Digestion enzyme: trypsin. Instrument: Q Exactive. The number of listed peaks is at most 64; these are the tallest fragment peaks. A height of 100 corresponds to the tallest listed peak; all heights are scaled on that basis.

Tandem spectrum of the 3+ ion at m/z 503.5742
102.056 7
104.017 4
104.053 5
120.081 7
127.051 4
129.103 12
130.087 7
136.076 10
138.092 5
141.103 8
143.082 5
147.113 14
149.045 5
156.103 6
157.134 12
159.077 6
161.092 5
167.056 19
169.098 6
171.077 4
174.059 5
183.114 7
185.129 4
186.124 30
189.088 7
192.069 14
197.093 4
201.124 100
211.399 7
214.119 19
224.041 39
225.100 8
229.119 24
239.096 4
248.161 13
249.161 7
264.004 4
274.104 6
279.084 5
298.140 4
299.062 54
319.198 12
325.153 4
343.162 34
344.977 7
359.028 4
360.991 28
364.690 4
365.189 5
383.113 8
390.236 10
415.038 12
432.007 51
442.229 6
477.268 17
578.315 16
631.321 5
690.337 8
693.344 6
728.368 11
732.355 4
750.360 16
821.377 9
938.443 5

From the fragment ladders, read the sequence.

Since the precursor at m/z 503.5742 has charge 3+, its neutral mass is 1507.701 Da.

y-ion series, C-terminus onward, starting at 19.018 (water plus a proton):
y1 147.113: +128.095 = K
y2 248.161: +101.048 = T
y3 319.198: +71.037 = A
y4 390.236: +71.038 = A
y5 477.268: +87.032 = S
y6 578.315: +101.047 = T
y7 693.344: +115.029 = D
y8 750.360: +57.016 = G
y10 938.443: +188.083 = possibly S + T
From the last y ion to the intact peptide (MH+): 570.27 = an open gap

b series, N-terminal end first, starting from the mass of a proton (1.007):
b2 229.119: +228.112 = possibly D + L/I, or E + V, or M + P
b3 343.162: +114.043 = N
b4 442.229: +99.067 = V

Joining the ladders at b 442.229 and y 938.443: 129.04 = E

Together the steps give <gap 228.112>NVE<gap 188.083>GDTSAATK, with each open stretch written as its mass.

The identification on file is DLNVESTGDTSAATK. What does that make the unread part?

- DL: calculated 228.111, observed 228.112
- ST: calculated 188.080, observed 188.083
Calculated mass 1507.700 Da; observed 1507.701 Da.

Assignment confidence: firm, 99%
Matched peaks: 102.056 Imm-E; 129.103 y(1)-H2O; 130.087 y(1)-NH3; 147.113 y(1); 201.124 a(2); 229.119 b(2); 248.161 y(2); 274.104 int TGD; 319.198 y(3); 325.153 b(3)-H2O; 343.162 b(3); 390.236 y(4); 442.229 b(4); 477.268 y(5); 578.315 y(6); 693.344 y(7); 732.355 y(8)-H2O; 750.360 y(8); 938.443 y(10)